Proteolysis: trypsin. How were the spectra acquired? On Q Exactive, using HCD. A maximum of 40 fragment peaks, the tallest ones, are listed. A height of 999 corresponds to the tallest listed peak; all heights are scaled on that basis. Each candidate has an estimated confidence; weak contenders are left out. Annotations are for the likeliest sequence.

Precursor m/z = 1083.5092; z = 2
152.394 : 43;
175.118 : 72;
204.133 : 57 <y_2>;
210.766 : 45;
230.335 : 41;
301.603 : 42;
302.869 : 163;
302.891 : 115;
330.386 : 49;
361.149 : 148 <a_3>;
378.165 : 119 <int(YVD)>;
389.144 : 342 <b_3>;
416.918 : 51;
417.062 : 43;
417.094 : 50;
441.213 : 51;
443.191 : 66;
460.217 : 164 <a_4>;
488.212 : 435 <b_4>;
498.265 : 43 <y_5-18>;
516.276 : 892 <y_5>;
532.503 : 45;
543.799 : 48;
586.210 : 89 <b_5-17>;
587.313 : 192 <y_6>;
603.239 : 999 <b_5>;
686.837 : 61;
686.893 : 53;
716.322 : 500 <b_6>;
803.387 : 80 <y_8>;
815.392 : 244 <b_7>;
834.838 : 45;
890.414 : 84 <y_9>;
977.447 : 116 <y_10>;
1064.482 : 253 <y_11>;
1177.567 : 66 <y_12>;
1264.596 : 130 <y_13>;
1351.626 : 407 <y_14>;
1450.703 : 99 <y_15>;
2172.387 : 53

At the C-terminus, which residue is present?
It is lysine (K).

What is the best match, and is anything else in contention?
1) [Gln->pyro-Glu]-QNYVDLVSSLSSSSEAPSQGK - 0.99

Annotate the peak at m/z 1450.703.
The ion y_15 accounts for m/z 1450.703: the last 15 residues (VSSLSSSSEAPSQGK), charge 1+.

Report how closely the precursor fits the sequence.
Error in ppm: -4.0 (calculated m/z 1083.5135).